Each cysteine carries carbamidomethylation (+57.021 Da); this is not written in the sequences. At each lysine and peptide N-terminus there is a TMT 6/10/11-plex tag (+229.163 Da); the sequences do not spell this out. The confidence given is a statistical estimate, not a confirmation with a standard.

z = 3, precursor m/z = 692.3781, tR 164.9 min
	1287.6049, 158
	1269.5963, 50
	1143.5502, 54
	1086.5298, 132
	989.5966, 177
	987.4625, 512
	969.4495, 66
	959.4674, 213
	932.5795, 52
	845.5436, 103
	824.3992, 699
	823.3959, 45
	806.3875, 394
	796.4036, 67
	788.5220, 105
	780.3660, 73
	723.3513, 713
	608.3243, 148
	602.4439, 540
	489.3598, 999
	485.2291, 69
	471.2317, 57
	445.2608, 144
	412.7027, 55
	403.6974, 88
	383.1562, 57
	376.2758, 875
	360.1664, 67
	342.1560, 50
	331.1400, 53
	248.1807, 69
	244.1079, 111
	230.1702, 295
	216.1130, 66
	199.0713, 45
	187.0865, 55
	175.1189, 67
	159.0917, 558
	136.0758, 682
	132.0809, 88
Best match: GGTYDTYVGSGWLIK (prob. 99%)
Calculated monoisotopic mass: 2074.1141 Da
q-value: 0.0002
Protein: Peptidyl-prolyl cis-trans isomerase FKBP10 (FKBP10, Q96AY3)
Location: 198-212
Protein's organism: Homo sapiens
What each peak is: Imm-Y (136.0758) | Imm-W (159.0917) | int(GW-CO) (216.1130) | cleaved tag (230.1702) | int(GW) (244.1079) | int(SGW) (331.1400) | y1 (376.2758) | b3 (445.2608) | y2 (489.3598) | y3 (602.4439) | b4 (608.3243) | b5 (723.3513) | y4 (788.5220) | a6 (796.4036) | b6-H2O (806.3875) | b6 (824.3992) | y5 (845.5436) | y6 (932.5795) | a7 (959.4674) | b7-H2O (969.4495) | b7 (987.4625) | y7 (989.5966) | b8 (1086.5298) | b9 (1143.5502) | b11-H2O (1269.5963) | b11 (1287.6049)

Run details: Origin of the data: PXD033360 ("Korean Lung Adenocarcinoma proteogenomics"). Species: Homo sapiens. Experimental condition: material: lung tissue; clinical group: never-smoker lung adenocarcinoma without EGFR or ALK alteration; extract: tryptic peptides, high-pH reversed-phase fraction, global proteome; fraction: 13. Proteolysis: trypsin. For these measurements the instrument was Q Exactive and fragmentation was done by HCD.